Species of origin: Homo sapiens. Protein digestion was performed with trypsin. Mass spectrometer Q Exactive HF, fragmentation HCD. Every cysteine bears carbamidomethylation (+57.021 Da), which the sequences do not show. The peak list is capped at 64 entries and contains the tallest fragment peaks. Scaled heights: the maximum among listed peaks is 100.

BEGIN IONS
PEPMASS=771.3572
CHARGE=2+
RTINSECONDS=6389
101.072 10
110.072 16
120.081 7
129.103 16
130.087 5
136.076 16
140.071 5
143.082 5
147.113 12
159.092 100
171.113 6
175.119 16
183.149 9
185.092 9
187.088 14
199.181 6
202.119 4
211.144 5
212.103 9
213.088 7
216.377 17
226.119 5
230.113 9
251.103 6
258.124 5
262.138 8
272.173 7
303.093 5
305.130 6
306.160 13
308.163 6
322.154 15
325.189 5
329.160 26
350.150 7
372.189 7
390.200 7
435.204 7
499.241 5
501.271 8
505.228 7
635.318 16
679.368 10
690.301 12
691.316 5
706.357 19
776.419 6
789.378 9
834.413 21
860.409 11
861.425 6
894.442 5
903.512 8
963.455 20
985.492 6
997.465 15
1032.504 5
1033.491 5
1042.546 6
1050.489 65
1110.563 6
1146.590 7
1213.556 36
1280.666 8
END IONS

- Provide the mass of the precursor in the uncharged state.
  1540.700 Da, found by subtracting 1.00728 from the m/z and multiplying the difference by 2.

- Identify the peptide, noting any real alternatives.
  * AAWYSEQASIEMR (confidence 99%)

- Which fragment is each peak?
  159.092 (imm(W)); 1050.489 (y9); 1213.556 (y10); 329.160 (b3); 834.413 (y7); 963.455 (y8); 706.357 (y6); 635.318 (y5); 136.076 (imm(Y)); 175.119 (y1); 322.154 (int WY-CO); 306.160 (y2); 101.072 (imm(Q)); 435.204 (y3); 350.150 (int WY); 251.103 (int YS); 143.082 (b2); 691.316 (y11-H2O++); 258.124 (int AW)